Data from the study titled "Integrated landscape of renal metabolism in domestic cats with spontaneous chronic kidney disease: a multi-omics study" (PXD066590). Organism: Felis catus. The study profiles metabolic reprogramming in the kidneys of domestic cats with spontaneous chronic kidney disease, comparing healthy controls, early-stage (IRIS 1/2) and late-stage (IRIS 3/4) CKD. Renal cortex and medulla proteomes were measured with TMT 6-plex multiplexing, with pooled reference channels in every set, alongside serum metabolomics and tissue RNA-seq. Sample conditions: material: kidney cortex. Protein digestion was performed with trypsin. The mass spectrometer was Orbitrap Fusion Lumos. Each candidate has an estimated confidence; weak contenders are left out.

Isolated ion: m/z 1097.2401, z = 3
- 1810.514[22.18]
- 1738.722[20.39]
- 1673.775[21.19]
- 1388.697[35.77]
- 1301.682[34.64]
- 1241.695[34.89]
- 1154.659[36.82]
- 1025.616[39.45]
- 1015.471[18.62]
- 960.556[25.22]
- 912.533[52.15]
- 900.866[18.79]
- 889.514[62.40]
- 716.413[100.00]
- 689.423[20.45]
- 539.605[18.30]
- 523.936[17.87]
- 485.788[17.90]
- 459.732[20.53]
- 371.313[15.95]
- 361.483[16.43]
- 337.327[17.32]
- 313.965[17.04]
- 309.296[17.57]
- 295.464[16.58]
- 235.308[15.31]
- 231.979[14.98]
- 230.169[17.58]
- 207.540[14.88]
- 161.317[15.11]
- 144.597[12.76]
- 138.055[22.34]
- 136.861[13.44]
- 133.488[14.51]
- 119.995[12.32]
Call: (+229.16)-SLGTGAPVIESPYGETISPEDAPESISK(+229.16)
Estimated confidence: strong, 90%
PTMs: a TMT 6/10/11-plex tag on the N-terminus and a TMT 6/10/11-plex tag on K28
Theoretical neutral mass: 3288.7019 Da
Precursor mass error: -1.0 ppm
Matched intensity: 50%
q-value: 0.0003
Source protein: RRM domain-containing protein (CSTF2, A0ABI7W4Z5)
Location: 103-130
Taxon: Felis catus
Observed mass: 3288.698 Da
Order not fixed by the main ion series: S1-A6, P7-V8, P12-I17, P19-D21, P23-K28
Matched peaks: b6+ 716.413; y6+ 889.514; b8+ 912.533; b9+ 1025.616; b10+ 1154.659; y11+ 1388.697; b11+ 1241.695; y10+ 1301.682; y7+ 960.556; tag ion 230.169